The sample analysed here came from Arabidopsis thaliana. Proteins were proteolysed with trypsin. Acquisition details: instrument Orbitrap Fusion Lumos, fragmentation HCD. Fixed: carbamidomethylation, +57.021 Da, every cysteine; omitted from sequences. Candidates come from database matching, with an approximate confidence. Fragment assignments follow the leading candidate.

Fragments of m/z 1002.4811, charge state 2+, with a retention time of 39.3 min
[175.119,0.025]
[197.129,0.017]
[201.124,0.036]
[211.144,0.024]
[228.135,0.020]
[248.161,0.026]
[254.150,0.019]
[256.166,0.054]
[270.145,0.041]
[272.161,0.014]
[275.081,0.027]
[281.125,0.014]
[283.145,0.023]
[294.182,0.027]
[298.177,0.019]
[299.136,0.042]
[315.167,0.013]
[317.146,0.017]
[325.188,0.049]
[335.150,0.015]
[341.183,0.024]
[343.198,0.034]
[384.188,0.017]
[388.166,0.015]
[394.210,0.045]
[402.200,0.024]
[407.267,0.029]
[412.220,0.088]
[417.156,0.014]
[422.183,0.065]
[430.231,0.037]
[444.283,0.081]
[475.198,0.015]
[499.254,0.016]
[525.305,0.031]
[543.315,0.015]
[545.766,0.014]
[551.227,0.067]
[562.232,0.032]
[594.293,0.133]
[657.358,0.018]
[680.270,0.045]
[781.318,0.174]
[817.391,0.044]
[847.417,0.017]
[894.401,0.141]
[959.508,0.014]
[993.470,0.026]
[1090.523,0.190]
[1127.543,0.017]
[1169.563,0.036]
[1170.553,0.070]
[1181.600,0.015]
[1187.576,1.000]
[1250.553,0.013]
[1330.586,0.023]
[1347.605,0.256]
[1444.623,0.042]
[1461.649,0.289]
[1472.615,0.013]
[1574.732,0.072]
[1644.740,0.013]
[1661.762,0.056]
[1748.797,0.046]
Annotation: {"175.119": "y1", "197.129": "int. PV", "201.124": "int. IS", "228.135": "int. LN", "254.150": "int. AIS-H2O", "256.166": "b3", "272.161": "int. AIS", "275.081": "int. NC", "294.182": "int. PPV", "315.167": "int. SLN", "325.188": "b4-H2O", "335.150": "y2", "343.198": "b4", "388.166": "int. LNC", "402.200": "int. SSLN", "407.267": "int. PPVI", "412.220": "b5-H2O", "422.183": "y3", "430.231": "b5", "475.198": "int. SLNC", "525.305": "b6-H2O", "543.315": "b6", "545.766": "y9++", "551.227": "y4", "594.293": "y10++", "657.358": "b7", "680.270": "y5", "781.318": "y6", "817.391": "b8", "894.401": "y7", "993.470": "y8", "1090.523": "y9", "1169.563": "y10-H2O", "1170.553": "y10-NH3", "1187.576": "y10", "1330.586": "y11-NH3", "1347.605": "y11", "1444.623": "y12-NH3", "1461.649": "y12", "1574.732": "y13", "1644.740": "y14-NH3", "1661.762": "y14", "1748.797": "y15"}
Top hit: AAISSLNCPPVITEESCR
P(correct): 99%
Lower-ranked matches: nothing close
Error: +1.2 ppm; Explained intensity: 87%; Cleavages seen: 15 of 17; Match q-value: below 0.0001; Source protein: Phosphoglycerate mutase-like protein 1 (At5g64460, Q9FGF0); Organism: Arabidopsis thaliana; Observed mass: 2002.948 Da